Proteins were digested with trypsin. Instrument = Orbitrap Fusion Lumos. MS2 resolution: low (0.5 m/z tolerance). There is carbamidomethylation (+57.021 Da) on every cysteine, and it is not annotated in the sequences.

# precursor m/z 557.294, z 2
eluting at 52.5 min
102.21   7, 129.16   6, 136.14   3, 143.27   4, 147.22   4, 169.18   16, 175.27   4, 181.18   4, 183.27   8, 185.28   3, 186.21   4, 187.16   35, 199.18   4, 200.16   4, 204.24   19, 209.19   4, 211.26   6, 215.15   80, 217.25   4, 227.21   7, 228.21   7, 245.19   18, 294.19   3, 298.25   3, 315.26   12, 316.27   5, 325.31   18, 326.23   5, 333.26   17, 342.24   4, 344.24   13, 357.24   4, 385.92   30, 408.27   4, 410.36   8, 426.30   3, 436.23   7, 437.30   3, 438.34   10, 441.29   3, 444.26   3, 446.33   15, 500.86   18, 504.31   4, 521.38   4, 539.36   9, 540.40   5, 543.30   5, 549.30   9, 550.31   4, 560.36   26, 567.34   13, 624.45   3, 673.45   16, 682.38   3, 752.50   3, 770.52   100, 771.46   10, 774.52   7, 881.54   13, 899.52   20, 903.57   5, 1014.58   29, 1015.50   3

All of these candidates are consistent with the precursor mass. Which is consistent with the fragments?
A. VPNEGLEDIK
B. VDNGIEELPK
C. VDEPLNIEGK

Answer: C
For the b and y ions, the match counts are 3 for A, 6 for B and 13 for C.

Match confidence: 99%
Peak annotations: 147.22 y1, 204.24 y2, 333.26 y3, 446.33 y4, 560.36 y5, 673.45 y6, 770.52 y7, 385.92 y7++, 899.52 y8, 1014.58 y9, 215.15 b2, 344.24 b3, 441.29 b4, 129.16 y1-H2O, 186.21 y2-H2O, 315.26 y3-H2O, 543.30 y5-NH3, 752.50 y7-H2O, 881.54 y8-H2O, 187.16 a2, 771.46 y7 13C, 1015.50 y9 13C